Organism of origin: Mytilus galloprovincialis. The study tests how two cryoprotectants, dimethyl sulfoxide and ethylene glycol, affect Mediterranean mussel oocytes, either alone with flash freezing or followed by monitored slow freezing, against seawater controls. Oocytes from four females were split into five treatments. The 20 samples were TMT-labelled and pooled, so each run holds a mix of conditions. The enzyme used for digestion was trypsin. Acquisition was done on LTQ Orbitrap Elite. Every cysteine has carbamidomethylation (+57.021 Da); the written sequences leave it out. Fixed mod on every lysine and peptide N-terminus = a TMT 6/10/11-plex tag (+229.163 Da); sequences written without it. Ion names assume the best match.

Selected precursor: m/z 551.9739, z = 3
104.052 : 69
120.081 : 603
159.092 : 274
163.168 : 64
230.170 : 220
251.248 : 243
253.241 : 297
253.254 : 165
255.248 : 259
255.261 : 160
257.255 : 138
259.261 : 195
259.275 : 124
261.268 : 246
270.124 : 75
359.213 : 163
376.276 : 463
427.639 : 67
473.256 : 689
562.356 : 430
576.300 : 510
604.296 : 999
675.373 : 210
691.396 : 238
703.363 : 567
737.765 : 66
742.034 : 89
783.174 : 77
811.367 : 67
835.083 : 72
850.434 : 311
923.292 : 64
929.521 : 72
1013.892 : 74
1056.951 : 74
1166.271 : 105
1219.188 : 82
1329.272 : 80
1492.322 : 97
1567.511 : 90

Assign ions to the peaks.
376.276	y1
562.356	y2
691.396	y3
359.213	b1
473.256	b2
604.296	b3
703.363	b4
850.434	b5
576.300	a3
675.373	a4
104.052	immonium M
120.081	immonium F
159.092	immonium W
230.170	whole tag

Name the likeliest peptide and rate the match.
ENMVFLEWK (99%)

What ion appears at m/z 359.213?
You are looking at b1 at m/z 359.213, which corresponds to the first residue (E), charge 1+.

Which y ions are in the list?
y1, y2 and y3.

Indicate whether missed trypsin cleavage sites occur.
No missed cleavages.